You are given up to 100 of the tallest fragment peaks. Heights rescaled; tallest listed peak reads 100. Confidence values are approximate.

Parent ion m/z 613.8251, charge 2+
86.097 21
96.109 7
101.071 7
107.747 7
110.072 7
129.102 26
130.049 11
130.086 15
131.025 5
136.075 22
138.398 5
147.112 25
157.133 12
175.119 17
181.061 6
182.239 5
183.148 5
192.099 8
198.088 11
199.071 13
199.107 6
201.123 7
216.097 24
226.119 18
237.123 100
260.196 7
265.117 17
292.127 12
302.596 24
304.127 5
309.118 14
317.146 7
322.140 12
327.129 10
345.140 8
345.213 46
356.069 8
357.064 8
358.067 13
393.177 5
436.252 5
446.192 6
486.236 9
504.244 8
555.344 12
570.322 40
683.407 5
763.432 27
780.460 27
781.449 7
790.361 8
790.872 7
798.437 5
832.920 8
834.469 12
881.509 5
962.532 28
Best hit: TYGAAPYATALK (99%)
PTMs: none
Elemental formula: C57H87N13O17
Error: +1.1 ppm
Intensity explained: 42%
Precursor neutral mass: 1225.636 Da
Ions assigned:
  86.097 imm(L/I)
  129.102 y1-H2O
  130.086 y1-NH3
  136.075 imm(Y)
  147.112 y1
  237.123 a2
  260.196 y2
  265.117 b2
  292.127 internal-YGA
  304.127 b3-H2O
  322.140 b3
  393.177 b4
  504.244 internal-PYATA
  763.432 y7
  834.469 y8
  962.532 y10

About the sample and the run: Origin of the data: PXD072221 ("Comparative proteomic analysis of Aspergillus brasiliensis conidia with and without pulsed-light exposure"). Sample source (organism): Aspergillus brasiliensis CBS 101740. Conditions of this sample: strain: CBS 101740; material: conidia; treatment: untreated control; dose: 0 J/cm2. Proteins were subjected to digestion with trypsin. Source instrument: Q Exactive HF.